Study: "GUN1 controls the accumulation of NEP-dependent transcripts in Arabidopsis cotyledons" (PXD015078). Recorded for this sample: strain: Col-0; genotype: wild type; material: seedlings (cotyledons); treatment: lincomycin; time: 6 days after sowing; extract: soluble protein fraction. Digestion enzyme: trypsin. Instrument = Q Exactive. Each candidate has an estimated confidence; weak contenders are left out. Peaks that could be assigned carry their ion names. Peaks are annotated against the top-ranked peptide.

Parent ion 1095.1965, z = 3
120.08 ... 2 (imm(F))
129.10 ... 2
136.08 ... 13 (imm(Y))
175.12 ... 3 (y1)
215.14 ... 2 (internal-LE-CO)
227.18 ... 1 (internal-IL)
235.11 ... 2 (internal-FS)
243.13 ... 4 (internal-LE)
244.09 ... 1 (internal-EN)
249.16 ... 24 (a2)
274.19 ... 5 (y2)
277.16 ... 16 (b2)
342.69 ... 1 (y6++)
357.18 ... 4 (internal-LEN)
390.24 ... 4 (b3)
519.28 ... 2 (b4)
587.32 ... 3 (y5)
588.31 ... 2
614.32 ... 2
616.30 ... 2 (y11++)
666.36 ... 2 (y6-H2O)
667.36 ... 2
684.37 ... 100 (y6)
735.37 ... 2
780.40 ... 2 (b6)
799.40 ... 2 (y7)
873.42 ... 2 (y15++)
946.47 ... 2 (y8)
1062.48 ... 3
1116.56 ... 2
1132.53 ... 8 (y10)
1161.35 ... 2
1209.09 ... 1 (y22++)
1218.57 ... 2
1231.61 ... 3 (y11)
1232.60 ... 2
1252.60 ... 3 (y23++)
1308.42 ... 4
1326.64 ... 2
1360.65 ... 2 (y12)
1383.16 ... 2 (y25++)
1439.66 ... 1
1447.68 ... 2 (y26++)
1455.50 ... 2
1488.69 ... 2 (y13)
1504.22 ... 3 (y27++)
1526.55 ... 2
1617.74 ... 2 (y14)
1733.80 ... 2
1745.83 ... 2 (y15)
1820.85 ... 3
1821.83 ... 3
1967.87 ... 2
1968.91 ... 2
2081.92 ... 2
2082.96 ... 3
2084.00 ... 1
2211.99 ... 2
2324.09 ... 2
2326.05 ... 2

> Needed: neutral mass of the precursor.
3282.568 Da = 3 × (m/z − 1.00728).

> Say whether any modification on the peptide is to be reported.
None.

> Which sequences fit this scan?
YILENFSGESLEGVKEQEVGEFDPPSEVR, probability 99%